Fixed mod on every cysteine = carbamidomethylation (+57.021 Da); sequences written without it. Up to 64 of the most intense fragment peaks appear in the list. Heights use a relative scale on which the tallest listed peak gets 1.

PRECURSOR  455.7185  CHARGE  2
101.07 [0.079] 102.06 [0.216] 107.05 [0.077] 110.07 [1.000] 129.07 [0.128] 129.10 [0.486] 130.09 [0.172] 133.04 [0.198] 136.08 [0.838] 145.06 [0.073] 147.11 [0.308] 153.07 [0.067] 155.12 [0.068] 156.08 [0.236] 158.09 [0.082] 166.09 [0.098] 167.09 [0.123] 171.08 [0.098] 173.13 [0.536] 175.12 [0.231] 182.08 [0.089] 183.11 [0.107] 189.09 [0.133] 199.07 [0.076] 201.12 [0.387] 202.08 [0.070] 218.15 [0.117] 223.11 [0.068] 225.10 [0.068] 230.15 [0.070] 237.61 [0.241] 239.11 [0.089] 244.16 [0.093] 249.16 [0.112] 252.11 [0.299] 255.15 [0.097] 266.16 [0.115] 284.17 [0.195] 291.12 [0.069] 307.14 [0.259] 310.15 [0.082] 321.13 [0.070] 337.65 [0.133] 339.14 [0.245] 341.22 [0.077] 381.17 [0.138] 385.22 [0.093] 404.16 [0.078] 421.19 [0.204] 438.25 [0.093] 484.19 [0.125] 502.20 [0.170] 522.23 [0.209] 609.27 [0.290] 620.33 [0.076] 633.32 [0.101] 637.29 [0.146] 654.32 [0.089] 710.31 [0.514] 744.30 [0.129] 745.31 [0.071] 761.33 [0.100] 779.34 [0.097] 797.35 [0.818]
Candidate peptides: {"ISTSTNCK": "almost certain, 99%"}
Mods: only the fixed ones; Precursor error: -0.1 ppm; Explained intensity: 39%; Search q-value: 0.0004
Annotation: 797.35 y(7), 173.13 a(2), 710.31 y(6), 129.10 y(1)-H2O, 201.12 b(2), 147.11 y(1), 609.27 y(5), 307.14 y(2), 522.23 y(4), 421.19 y(3), 133.04 C(cam) immonium, 130.09 y(1)-NH3, 183.11 b(2)-H2O, 779.34 y(7)-H2O, 404.16 y(3)-NH3

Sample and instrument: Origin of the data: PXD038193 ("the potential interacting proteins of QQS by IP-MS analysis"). Taxon: Arabidopsis thaliana. Sample conditions: material: anthers; time: flower stage 12-15; genotype: wild type; extract: anti-FLAG immunoprecipitation. Proteins were digested with trypsin. Fragmentation was carried out by HCD, with LTQ as the instrument.